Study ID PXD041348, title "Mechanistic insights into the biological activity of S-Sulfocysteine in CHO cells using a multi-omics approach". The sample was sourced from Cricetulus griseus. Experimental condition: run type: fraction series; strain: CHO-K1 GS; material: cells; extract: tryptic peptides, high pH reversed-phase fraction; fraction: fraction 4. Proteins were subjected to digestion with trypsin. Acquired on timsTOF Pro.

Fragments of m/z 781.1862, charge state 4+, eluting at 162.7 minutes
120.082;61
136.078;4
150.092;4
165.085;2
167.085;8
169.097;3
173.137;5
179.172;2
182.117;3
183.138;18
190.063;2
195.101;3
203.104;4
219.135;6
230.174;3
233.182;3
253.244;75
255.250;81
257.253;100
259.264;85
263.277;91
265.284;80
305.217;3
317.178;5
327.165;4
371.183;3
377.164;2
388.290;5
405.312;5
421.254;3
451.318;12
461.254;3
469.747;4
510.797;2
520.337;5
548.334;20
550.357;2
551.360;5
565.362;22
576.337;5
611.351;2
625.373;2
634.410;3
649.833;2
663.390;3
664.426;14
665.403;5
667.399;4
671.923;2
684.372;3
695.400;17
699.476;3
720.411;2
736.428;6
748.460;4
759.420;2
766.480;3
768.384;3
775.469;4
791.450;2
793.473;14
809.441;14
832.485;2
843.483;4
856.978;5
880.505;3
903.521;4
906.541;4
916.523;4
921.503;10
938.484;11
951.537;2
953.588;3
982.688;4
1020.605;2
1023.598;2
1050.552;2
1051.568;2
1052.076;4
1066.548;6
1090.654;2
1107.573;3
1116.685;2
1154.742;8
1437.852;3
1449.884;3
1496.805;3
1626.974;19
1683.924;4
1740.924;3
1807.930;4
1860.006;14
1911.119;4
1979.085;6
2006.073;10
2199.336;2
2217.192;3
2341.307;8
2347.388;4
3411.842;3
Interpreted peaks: 120.082 is immonium F; 451.318 is y1; 551.360 is b2; 634.410 is y6++; 665.403 is b4; 736.428 is b5; 748.460 is y8++; 921.503 is b7; 982.688 is y3; 1051.568 is y13++; 1052.076 is y13++ isotope; 1154.742 is y5; 1626.974 is y9
Likeliest peptide: (+304.21)-FVGGAGQVSEQMMDLLGDK(+304.21)VK(+304.21)
Confidence in the match: strong
Modified residues: a TMTpro tag on the N-terminus, a TMTpro tag on K19 and a TMTpro tag on K21
Theoretical neutral mass: 3120.7133 Da
Matched intensity: 14%
Backbone bonds with an ion: 11 of 20
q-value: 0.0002
Likely interfering peptide: (+304.21)-ATAFNEQVDK(+304.21)FFPLIEVNK(+304.21) (4+), giving 548.334 is b3; 565.362 is y2; 664.426 is y3; 695.400 is b4; 793.473 is y4; 809.441 is b5; 938.484 is b6; 1066.548 is b7; 1116.685 is y7; 1860.006 is b11